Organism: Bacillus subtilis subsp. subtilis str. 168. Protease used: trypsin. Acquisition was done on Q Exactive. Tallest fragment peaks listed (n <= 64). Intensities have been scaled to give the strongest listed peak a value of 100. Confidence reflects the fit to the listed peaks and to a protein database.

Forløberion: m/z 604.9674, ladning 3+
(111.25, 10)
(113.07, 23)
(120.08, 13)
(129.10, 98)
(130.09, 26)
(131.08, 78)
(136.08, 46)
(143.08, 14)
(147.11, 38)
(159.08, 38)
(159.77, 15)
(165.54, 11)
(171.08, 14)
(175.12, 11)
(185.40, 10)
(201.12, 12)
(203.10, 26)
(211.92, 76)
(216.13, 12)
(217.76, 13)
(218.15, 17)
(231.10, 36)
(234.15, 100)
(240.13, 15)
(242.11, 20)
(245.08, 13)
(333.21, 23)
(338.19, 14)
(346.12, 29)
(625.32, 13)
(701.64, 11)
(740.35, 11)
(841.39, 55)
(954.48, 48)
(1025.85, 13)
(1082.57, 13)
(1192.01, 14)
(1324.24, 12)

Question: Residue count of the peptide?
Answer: Its length is 16 residues.

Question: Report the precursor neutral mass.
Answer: Subtract 1.00728 from the m/z and multiply the result by 3: 1811.880 Da.

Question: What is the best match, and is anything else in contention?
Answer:
- ASTEDVQKLTDEYVSK, 0.99

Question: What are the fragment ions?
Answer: 147.11 [y1]; 234.15 [y2]; 333.21 [y3]; 625.32 [y5]; 740.35 [y6]; 841.39 [y7]; 954.48 [y8]; 1082.57 [y9]; 159.08 [b2]; 129.10 [y1-H2O]; 130.09 [y1-NH3]; 216.13 [y2-H2O]; 242.11 [b3-H2O]; 131.08 [a2]; 203.10 [internal TE-CO]; 231.10 [internal TE]; 245.08 [internal ED]; 346.12 [internal TED]; 136.08 [immonium Y]